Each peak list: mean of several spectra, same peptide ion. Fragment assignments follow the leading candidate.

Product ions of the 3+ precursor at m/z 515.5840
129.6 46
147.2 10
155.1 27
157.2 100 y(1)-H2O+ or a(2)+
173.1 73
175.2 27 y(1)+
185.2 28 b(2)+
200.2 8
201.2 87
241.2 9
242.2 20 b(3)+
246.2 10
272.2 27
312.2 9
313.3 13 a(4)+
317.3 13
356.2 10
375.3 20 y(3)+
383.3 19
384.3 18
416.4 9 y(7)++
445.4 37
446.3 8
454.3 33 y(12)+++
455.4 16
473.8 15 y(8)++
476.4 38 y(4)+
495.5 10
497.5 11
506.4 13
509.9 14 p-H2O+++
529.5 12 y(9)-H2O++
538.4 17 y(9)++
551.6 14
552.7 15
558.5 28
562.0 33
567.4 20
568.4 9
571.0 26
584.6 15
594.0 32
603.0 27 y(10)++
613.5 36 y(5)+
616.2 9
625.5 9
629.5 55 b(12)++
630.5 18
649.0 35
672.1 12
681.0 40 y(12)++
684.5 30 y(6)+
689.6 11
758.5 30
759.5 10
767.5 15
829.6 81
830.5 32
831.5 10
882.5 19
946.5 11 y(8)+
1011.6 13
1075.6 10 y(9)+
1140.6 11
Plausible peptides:
1. ALGVEEDM(ox)AHTSIR (confidence 0.99)
Modifications: oxidation on M8
Calculated monoisotopic mass: 1543.7301 Da
Bonds covered: 12 of 13
Order not fixed by the main ion series: A1-L2

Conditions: Derived from Zea mays. Fragmentation was done with HCD. Fragment m/z values are accurate only to about 0.5.